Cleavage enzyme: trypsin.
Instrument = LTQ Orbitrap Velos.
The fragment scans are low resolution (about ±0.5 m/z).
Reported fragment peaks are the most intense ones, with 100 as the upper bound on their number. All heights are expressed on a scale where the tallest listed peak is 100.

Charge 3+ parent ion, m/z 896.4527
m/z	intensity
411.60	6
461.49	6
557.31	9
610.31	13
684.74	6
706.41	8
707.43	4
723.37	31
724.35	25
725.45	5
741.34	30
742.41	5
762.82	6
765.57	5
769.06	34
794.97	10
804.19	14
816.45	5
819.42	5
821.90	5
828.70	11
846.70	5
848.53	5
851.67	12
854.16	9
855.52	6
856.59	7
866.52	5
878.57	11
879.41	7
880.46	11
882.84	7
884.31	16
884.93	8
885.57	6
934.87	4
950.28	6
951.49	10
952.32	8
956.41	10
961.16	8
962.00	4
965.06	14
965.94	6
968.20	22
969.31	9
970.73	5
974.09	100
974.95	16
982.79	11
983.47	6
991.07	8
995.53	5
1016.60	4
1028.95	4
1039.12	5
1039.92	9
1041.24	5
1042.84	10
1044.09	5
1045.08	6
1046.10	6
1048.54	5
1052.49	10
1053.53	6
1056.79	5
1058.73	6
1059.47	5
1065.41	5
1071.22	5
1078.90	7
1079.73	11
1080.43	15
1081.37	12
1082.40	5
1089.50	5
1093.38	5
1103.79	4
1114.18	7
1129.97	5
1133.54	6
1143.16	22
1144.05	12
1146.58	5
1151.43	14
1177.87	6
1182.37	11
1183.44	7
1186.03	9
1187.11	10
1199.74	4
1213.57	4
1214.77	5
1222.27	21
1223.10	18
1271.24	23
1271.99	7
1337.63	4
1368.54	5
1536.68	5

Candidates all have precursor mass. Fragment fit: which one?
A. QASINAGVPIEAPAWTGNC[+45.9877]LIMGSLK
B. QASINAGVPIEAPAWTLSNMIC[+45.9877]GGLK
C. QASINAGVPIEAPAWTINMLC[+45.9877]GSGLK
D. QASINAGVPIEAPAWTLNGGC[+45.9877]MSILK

The answer is C. Looking at matched b and y ions, we get 13 for A, 14 for B, 17 for C and 15 for D.

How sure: confident
Matched peaks: 610.31 -> y6+; 723.37 -> y7+; 741.34 -> b8+; 742.41 -> b8+ isotope; 769.06 -> y14++; 794.97 -> b16-H2O++; 804.19 -> y15++ or b16++; 854.16 -> y8+; 950.28 -> y9-H2O+; 951.49 -> b10+; 965.06 -> y18-H2O++; 968.20 -> y9+; 969.31 -> y9+ isotope; 974.09 -> y18++; 982.79 -> b19++; 1039.92 -> b20++; 1052.49 -> a11+ or y20++; 1080.43 -> b11+; 1151.43 -> b12+; 1182.37 -> y11+; 1183.44 -> y11+ isotope; 1186.03 -> b23++; 1271.24 -> b25++ or y25-H2O++; 1368.54 -> y12+; 1536.68 -> y14+